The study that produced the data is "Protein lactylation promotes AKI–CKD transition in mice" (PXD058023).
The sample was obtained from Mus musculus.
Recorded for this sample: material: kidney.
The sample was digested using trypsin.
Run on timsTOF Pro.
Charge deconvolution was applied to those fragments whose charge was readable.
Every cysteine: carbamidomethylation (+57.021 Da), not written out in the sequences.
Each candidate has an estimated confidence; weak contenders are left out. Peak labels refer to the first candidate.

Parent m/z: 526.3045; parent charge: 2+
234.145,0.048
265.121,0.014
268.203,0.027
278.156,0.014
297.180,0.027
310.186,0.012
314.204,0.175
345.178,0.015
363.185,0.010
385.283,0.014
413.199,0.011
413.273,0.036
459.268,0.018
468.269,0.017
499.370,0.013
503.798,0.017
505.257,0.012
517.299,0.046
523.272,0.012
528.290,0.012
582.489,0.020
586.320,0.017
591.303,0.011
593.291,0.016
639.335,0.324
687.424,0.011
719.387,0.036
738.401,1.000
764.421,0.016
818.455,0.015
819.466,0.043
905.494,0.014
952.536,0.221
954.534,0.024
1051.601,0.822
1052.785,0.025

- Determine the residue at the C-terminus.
  Lysine, i.e. K.

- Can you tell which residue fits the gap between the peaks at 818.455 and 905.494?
  The gap equals 87.039 and corresponds to serine (S), which has a residue mass of 87.032.

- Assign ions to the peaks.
  234.145 = y2; 297.180 = b2-NH3; 314.204 = b2; 345.178 = y3-H2O; 363.185 = y3; 385.283 = a3; 413.273 = b3; 517.299 = parent-H2O^2+; 639.335 = y5; 738.401 = y6; 818.455 = b6; 905.494 = b7; 952.536 = y7; 1051.601 = parent

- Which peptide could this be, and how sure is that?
  VK(hib)VLYESK
Posterior probability: 0.90